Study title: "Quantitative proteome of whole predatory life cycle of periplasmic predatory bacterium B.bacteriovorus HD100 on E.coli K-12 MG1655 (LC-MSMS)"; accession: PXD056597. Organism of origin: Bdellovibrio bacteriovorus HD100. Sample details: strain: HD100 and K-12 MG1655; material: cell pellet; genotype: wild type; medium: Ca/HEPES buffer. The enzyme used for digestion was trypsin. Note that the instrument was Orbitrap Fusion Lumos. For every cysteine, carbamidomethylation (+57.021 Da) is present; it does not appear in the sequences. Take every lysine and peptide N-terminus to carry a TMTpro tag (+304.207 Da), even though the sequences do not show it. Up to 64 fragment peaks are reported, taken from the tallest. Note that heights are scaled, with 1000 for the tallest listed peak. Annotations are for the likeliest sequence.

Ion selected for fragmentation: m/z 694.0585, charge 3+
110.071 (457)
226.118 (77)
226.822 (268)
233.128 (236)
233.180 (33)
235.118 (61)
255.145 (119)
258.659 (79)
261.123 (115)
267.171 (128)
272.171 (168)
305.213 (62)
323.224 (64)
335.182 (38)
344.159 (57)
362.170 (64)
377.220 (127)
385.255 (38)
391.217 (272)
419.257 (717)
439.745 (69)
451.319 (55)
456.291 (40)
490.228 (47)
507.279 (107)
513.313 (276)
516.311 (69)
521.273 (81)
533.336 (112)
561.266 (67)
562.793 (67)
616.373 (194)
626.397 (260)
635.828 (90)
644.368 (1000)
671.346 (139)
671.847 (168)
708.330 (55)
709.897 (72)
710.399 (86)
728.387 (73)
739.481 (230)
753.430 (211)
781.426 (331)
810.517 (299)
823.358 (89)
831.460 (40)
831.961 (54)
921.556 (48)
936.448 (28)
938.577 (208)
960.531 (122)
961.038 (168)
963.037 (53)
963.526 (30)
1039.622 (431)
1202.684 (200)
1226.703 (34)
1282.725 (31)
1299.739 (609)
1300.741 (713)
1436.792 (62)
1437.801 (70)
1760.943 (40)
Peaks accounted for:
272.17	y(2)+ +PR
385.26	y(3)+ +I
456.29	y(4)+ +A
513.31	y(5)+ +G
626.40	y(6)+ +I
739.48	y(7)+ +L
810.52	y(8)+ +A
938.58	y(9)+ +Q
1039.62	y(10)+ +T
1202.68	y(11)+ +Y
1299.74	y(12)+ +P
1436.79	y(13)+ +H
831.46	y(15)++ +PQ
419.26	b(1)+ +N
516.31	b(2)+ +P
644.37	b(3)+ +Q
781.43	b(4)+ +H
391.22	b(4)++
439.75	b(5)++ +P
521.27	b(6)++ +Y
635.83	b(8)++ +TQ
671.35	b(9)++ +A
255.15	y(2)-NH3+
921.56	y(9)-NH3+
709.90	y(13)-H2O++
562.79	b(7)-H2O++
616.37	a(3)+
753.43	a(4)+
226.12	internal PQ
233.13	internal PY-CO
235.12	internal HP
261.12	internal PY
344.16	internal PYT-H2O
362.17	internal PYT
490.23	internal PYTQ
561.27	internal PYTQA
110.07	immonium H
305.21	cleaved tag
671.85	b(9)++ iso1
710.40	y(13)-H2O++ iso1
831.96	y(15)++ iso1
1300.74	y(12)+ iso1
1437.80	y(13)+ iso1
Ranking:
  NPQHPYTQALIGAIPR | confident, 99%
Chemical formula: C88[13C]7H151N25[15N]2O25; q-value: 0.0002; Species: Bdellovibrio bacteriovorus